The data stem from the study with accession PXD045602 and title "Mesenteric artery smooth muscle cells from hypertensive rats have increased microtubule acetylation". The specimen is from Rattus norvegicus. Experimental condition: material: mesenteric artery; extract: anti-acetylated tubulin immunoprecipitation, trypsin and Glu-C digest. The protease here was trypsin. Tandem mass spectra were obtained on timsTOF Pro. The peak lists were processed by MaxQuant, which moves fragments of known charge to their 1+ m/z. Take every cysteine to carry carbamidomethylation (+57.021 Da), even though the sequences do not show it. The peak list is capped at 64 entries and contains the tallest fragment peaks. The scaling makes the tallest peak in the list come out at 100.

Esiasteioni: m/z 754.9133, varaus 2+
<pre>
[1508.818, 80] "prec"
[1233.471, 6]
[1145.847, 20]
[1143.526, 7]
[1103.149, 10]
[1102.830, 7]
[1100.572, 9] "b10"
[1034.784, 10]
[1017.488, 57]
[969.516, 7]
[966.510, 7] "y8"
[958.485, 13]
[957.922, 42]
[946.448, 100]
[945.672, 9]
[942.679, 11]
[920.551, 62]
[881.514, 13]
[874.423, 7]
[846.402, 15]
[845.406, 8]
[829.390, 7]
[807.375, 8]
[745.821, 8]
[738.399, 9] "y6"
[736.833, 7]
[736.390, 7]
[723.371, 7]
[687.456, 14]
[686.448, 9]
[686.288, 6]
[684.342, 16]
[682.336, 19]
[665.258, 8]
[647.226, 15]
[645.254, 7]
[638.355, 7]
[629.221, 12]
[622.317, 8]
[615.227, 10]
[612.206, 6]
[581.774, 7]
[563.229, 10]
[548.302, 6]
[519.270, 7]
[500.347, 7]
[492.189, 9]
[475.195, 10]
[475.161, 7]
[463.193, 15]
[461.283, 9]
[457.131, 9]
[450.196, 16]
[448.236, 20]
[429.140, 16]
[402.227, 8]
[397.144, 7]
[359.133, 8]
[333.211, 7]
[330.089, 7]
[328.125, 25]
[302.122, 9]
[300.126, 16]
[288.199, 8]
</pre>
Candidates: {"TEALKDLTLDVYK": "90%"}
Mods: none; Mass error: -0.9 ppm; Bond coverage: 3 of 12; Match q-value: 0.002; Source protein: ATP-binding cassette, subfamily A (ABC1), member 8a (Abca8a, D3ZCF8); Species: Rattus norvegicus; Order taken from the database: T1-K5, D6-L7, T8-D10, V11-K13